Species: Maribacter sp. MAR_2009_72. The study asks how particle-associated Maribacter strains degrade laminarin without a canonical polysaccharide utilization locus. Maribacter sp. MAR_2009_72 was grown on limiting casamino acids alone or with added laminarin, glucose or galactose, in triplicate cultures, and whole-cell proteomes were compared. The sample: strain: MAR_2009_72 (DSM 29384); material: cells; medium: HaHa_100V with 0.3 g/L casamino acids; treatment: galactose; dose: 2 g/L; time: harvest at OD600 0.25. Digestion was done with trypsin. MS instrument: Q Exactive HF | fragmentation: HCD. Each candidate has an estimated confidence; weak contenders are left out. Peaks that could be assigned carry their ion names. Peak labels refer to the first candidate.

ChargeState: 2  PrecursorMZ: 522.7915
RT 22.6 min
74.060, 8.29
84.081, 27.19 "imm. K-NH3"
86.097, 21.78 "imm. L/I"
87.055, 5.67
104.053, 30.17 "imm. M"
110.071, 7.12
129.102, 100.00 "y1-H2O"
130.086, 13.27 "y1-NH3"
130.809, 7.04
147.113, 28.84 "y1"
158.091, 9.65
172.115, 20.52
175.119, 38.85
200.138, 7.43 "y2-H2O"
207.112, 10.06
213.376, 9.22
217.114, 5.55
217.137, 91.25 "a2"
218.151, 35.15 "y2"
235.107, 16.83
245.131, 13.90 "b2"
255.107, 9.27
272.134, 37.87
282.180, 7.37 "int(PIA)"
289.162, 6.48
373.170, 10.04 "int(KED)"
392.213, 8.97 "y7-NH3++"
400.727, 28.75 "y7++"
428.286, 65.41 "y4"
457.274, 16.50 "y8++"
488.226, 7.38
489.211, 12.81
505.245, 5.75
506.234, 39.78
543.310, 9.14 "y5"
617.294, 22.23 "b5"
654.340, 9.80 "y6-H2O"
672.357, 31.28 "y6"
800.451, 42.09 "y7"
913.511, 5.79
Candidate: MLKEDPIAK [firm, 99%]
Formula: C46H81N11O14S
Calculated monoisotopic mass: 1043.5685 Da
Precursor mass error: -0.1 ppm
Order not fixed by the main ion series: P6-I7